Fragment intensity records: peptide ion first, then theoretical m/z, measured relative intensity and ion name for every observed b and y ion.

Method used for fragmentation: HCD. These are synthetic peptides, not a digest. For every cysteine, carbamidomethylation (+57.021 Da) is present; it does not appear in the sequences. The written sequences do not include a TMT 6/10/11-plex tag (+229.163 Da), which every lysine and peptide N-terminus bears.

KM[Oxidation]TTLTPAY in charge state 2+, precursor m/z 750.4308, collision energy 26
182.081, 10 [y1]
253.118, 30 [y2]
350.171, 450 [y3]
451.219, 90 [y4]
468.783, 60 [b4++]
525.325, 210 [b5++]
575.849, 999 [b6++]
587.428, 30 [b1]
624.375, 20 [b7++]
659.894, 380 [b8++]
936.559, 30 [b4]
1049.643, 100 [b5]
1150.691, 350 [b6]

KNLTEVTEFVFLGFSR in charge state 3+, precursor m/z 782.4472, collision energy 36
175.119, 120 [y1]
262.151, 30 [y2]
294.218, 50 [b1++]
351.239, 150 [b2++]
407.781, 210 [b3++]
409.219, 30 [y3]
458.305, 280 [b4++]
466.241, 190 [y4]
522.826, 999 [b5++]
572.361, 440 [b6++]
579.325, 150 [y5]
587.428, 30 [b1]
622.884, 320 [b7++]
687.406, 659 [b8++]
701.471, 30 [b2]
726.393, 380 [y6]
760.940, 440 [b9++]
810.474, 290 [b10++]
814.555, 30 [b3]
825.462, 250 [y7]
884.008, 90 [b11++]
915.603, 30 [b4]
940.550, 20 [b12++]
969.061, 20 [b13++]
972.530, 310 [y8]
1044.645, 100 [b5]
1086.111, 60 [b15++]
1101.573, 200 [y9]
1143.714, 50 [b6]
1202.620, 350 [y10]
1244.761, 20 [b7]
1301.689, 140 [y11]
1373.804, 30 [b8]
1430.731, 90 [y12]
1520.872, 10 [b9]
1531.779, 80 [y13]
1644.863, 20 [y14]
1758.906, 20 [y15]

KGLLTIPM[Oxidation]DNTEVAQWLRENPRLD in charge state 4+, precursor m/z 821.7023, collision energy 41
294.218, 30 [b1++]
322.728, 110 [b2++]
379.270, 450 [b3++]
435.812, 470 [b4++]
486.336, 999 [b5++]
500.283, 150 [y4]
542.878, 260 [b6++]
587.428, 60 [b1]
614.326, 100 [y5]
644.450, 50 [b2]
663.849, 20 [y10++]
699.368, 50 [y11++]
743.368, 80 [y6]
748.902, 120 [y12++]
757.534, 120 [b3]
813.423, 100 [y13++]
863.947, 80 [y14++]
870.618, 120 [b4]
899.469, 20 [y7]
920.969, 240 [y15++]
971.665, 220 [b5]
978.482, 110 [y16++]
1084.749, 50 [b6]

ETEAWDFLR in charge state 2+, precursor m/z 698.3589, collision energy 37
175.119, 849 [y1]
288.203, 60 [y2]
359.213, 240 [b1]
435.271, 849 [y3]
460.260, 90 [b2]
519.256, 10 [y8++]
550.298, 60 [y4]
589.303, 320 [b3]
660.340, 430 [b4]
736.378, 60 [y5]
807.415, 170 [y6]
846.419, 110 [b5]
936.457, 70 [y7]
961.446, 999 [b6]
1037.505, 230 [y8]
1108.515, 200 [b7]
1221.599, 130 [b8]

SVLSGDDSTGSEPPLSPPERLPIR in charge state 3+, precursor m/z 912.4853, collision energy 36
175.119, 180 [y1]
317.202, 100 [b1]
327.724, 80 [y5++]
385.256, 50 [y3]
416.271, 130 [b2]
489.298, 110 [y8++]
498.340, 30 [y4]
529.355, 150 [b3]
532.814, 30 [y9++]
616.387, 70 [b4]
637.883, 50 [y11++]
654.441, 20 [y5]
673.408, 20 [b5]
686.409, 999 [y12++]
750.930, 20 [y13++]
788.435, 150 [b6]
794.446, 10 [y14++]
822.957, 30 [y15++]
873.481, 20 [y16++]
880.536, 30 [y7]
903.462, 230 [b7]
916.997, 310 [y17++]
974.510, 170 [y18++]
977.589, 80 [y8]
990.494, 60 [b8]
1032.024, 10 [y19++]
1060.535, 40 [y20++]
1064.621, 30 [y9]
1091.542, 40 [b9]
1104.051, 90 [y21++]
1119.558, 20 [b20++]
1148.563, 40 [b10]
1160.593, 90 [y22++]
1176.100, 20 [b21++]
1177.705, 10 [y10]
1210.127, 50 [y23++]
1224.626, 10 [b22++]
1235.595, 80 [b11]
1274.758, 40 [y11]
1281.168, 60 [b23++]
1364.638, 270 [b12]
1371.811, 70 [y12]

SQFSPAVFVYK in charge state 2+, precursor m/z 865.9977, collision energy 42
317.202, 599 [b1]
376.276, 649 [y1]
445.261, 999 [b2]
539.339, 699 [y2]
592.329, 559 [b3]
638.407, 270 [y3]
679.361, 679 [b4]
776.414, 40 [b5]
785.476, 270 [y4]
847.451, 559 [b6]
884.544, 80 [y5]
946.520, 310 [b7]
955.581, 30 [y6]
1052.634, 130 [y7]
1093.588, 170 [b8]
1139.666, 30 [y8]
1192.656, 50 [b9]
1286.735, 20 [y9]

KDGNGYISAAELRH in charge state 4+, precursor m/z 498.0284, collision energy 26
156.077, 170 [y1]
312.178, 19 [y2]
313.174, 113 [y5++]
348.693, 57 [y6++]
351.731, 38 [b2++]
392.209, 132 [y7++]
425.262, 94 [y3]
437.263, 19 [b4++]
448.751, 19 [y8++]
465.774, 434 [b5++]
547.306, 999 [b6++]
554.305, 170 [y4]
603.848, 358 [b7++]
612.012, 170 [b13+++]
625.342, 226 [y5]
647.364, 170 [b8++]
682.882, 132 [b9++]
696.379, 132 [y6]
718.401, 38 [b10++]
782.922, 19 [b11++]
783.411, 283 [y7]

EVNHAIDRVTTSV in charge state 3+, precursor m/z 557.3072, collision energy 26
118.086, 100 [y1]
205.118, 170 [y2]
306.166, 50 [y3]
355.195, 999 [b4++]
390.714, 989 [b5++]
447.256, 150 [b6++]
458.281, 30 [b2]
504.769, 50 [b7++]
549.799, 90 [y10++]
572.324, 280 [b3]
582.820, 30 [b8++]
632.354, 60 [b9++]
662.383, 40 [y6]
682.878, 190 [b10++]
733.402, 200 [b11++]
776.918, 320 [b12++]
777.410, 350 [y7]
890.494, 589 [y8]
961.531, 230 [y9]

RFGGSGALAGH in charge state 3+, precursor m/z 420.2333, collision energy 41
156.077, 999 [y1]
193.639, 30 [b1++]
213.098, 250 [y2]
284.135, 70 [y3]
324.195, 10 [b4++]
367.711, 30 [b5++]
386.271, 30 [b1]
396.222, 250 [b6++]
397.219, 40 [y4]
431.740, 350 [b7++]
488.282, 110 [b8++]
523.801, 20 [b9++]
791.436, 90 [b6]
862.473, 140 [b7]
975.557, 10 [b8]